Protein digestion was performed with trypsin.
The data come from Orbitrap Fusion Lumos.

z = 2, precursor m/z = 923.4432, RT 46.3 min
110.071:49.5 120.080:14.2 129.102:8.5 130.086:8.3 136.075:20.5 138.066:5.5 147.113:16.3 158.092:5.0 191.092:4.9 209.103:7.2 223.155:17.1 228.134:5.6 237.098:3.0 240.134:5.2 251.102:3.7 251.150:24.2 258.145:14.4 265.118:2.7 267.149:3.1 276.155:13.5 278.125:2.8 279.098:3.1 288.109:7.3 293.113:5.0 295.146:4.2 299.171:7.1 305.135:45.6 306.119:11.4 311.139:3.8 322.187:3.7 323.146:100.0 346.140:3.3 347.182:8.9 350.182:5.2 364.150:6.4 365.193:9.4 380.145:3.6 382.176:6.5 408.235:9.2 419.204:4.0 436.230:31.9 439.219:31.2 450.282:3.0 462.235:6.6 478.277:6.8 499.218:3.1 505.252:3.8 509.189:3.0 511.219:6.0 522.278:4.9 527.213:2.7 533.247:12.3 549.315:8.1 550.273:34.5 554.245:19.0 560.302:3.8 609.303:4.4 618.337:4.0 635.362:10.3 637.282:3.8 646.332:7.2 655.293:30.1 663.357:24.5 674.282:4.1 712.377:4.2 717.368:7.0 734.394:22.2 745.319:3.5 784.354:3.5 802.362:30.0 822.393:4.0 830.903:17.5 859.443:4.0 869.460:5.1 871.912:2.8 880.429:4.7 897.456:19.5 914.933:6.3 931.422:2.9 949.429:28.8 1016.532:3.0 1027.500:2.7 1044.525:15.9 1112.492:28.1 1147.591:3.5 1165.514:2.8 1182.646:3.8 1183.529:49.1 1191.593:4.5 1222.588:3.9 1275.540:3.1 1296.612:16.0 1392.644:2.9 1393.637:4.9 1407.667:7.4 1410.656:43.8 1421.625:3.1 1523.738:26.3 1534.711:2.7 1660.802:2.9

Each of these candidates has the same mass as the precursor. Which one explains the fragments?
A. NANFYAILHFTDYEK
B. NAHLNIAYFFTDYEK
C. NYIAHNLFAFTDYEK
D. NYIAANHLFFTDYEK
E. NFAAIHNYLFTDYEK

B
Totals of matched b and y ions: 11 for A, 23 for B, 10 for C, 12 for D and 9 for E.

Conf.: 99%
Explained peaks: imm. H = 110.071 | imm. F = 120.080 | y1-H2O = 129.102 | y1-NH3 = 130.086 | imm. Y = 136.075 | y1 = 147.113 | a2 = 158.092 | int AH = 209.103 | int HL-CO = 223.155 | int LN = 228.134 | int DY-CO = 251.102 | int HL = 251.150 | y2-H2O = 258.145 | int YE-CO = 265.118 | int FF-CO = 267.149 | y2 = 276.155 | int DY = 279.098 | int YE = 293.113 | int FF = 295.146 | int NIA = 299.171 | b3-H2O = 305.135 | b3-NH3 = 306.119 | int YF = 311.139 | int AHL = 322.187 | b3 = 323.146 | int FTD-H2O = 346.140 | int FTD = 364.150 | int HLN = 365.193 | int TDY = 380.145 | int AYF = 382.176 | a4 = 408.235 | b4-NH3 = 419.204 | b4 = 436.230 | y3 = 439.219 | int NIAY = 462.235 | int HLNI = 478.277 | int TDYE = 509.189 | int FFTD = 511.219 | a5 = 522.278 | int FTDY = 527.213 | b5-NH3 = 533.247 | b5 = 550.273 | y4 = 554.245 | a6 = 635.362 | y5-H2O = 637.282 | b6-NH3 = 646.332 | y5 = 655.293 | b6 = 663.357 | b7-NH3 = 717.368 | b7 = 734.394 | y6-H2O = 784.354 | y6 = 802.362 | y13-NH3(2+) = 822.393 | y13(2+) = 830.903 | a8 = 869.460 | b8-NH3 = 880.429 | b8 = 897.456 | prec-NH3(2+) = 914.933 | y7-H2O = 931.422 | y7 = 949.429 | a9 = 1016.532 | b9-NH3 = 1027.500 | b9 = 1044.525 | y8 = 1112.492 | y9-H2O = 1165.514 | y9 = 1183.529 | b10 = 1191.593 | y10 = 1296.612 | y11-H2O = 1392.644 | y11-NH3 = 1393.637 | b12 = 1407.667 | y11 = 1410.656 | y12 = 1523.738 | y13 = 1660.802